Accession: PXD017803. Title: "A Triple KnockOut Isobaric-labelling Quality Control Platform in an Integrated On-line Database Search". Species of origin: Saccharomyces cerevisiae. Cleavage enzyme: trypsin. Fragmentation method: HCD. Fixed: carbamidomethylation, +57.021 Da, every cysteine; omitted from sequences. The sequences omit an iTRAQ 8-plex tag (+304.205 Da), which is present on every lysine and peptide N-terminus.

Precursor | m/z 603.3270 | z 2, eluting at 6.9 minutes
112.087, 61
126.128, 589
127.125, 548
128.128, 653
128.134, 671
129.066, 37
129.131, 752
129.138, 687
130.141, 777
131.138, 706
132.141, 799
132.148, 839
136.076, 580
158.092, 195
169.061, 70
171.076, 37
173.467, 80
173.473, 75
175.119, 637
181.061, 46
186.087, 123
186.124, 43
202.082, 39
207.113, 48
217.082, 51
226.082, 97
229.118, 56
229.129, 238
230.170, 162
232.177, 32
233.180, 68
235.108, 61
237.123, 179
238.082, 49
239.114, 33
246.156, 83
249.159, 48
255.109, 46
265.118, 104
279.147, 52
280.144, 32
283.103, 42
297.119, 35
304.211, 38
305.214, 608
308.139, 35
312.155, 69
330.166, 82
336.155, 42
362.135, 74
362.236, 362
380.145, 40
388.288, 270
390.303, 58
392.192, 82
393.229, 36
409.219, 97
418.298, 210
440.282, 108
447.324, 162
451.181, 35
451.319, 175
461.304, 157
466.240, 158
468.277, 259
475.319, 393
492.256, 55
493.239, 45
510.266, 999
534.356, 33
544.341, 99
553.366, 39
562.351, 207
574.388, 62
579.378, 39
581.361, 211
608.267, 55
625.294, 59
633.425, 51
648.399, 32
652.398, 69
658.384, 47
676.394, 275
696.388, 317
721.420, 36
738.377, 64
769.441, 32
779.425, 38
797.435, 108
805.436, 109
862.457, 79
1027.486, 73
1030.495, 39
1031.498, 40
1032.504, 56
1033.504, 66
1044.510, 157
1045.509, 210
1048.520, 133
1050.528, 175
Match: YIDTYAR
Estimated probability: 0.99
Modifications: only the fixed ones
Elemental formula: C48[13C]7H84N13[15N]O16
Mass error: -0.0 ppm
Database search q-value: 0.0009
Observed mass: 1204.639 Da
Order taken from the database: none
Peak labels: [(112.087, "R-NH3 immonium"), (136.076, "Y immonium"), (158.092, "y1-NH3"), (175.119, "y1"), (229.129, "y2-NH3"), (246.156, "y2"), (305.214, "tag ion"), (312.155, "int. IDT-H2O"), (330.166, "int. IDT"), (336.155, "int. TYA"), (362.135, "int. DTY-H2O"), (380.145, "int. DTY"), (392.192, "y3-NH3"), (409.219, "y3"), (440.282, "a1"), (451.181, "int. DTYA"), (468.277, "b1"), (492.256, "y4-H2O"), (493.239, "y4-NH3"), (510.266, "y4"), (553.366, "a2"), (581.361, "b2"), (608.267, "y5-NH3"), (625.294, "y5"), (696.388, "b3"), (738.377, "y6"), (769.441, "a4"), (779.425, "b4-H2O"), (797.435, "b4")]